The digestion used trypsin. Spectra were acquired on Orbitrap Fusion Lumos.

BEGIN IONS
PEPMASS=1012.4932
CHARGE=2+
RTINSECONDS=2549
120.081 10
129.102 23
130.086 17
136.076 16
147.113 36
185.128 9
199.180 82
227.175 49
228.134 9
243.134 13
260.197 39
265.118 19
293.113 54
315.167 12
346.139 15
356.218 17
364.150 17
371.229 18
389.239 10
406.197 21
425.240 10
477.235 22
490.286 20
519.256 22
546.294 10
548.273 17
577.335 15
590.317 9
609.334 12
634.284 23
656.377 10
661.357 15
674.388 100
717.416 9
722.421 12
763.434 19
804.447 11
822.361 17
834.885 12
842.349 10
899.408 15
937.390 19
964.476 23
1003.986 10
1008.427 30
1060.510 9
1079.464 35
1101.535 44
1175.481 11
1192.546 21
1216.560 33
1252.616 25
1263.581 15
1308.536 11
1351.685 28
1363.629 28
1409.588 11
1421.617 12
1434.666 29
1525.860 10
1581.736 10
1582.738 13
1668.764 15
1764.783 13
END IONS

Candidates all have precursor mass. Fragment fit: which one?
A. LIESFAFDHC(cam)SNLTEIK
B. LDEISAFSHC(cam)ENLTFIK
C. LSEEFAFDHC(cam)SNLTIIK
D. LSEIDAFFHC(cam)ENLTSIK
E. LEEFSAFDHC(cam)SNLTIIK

It's A: LIESFAFDHC(cam)SNLTEIK. Count of matched b and y ions: 22 for A, 3 for B, 3 for C, 8 for D and 4 for E.

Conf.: almost certain
Fragment assignments: imm F at 120.081 | y1-H2O at 129.102 | y1-NH3 at 130.086 | y1 at 147.113 | a2 at 199.180 | b2 at 227.175 | internal NL at 228.134 | internal IE at 243.134 | y2 at 260.197 | internal SNL at 315.167 | internal ESF-H2O at 346.139 | b3 at 356.218 | internal ESF at 364.150 | y3-H2O at 371.229 | y3 at 389.239 | b4-H2O at 425.240 | internal IESF at 477.235 | y4 at 490.286 | b5 at 590.317 | b6 at 661.357 | y6 at 717.416 | y7 at 804.447 | y14²⁺ at 834.885 | y15²⁺ at 899.408 | y8 at 964.476 | p-NH3²⁺ at 1003.986 | b9 at 1060.510 | y9 at 1101.535 | y10 at 1216.560 | y11 at 1363.629 | b12 at 1421.617 | y12 at 1434.666 | y13 at 1581.736 | y13 iso1 at 1582.738 | y14 at 1668.764 | b15 at 1764.783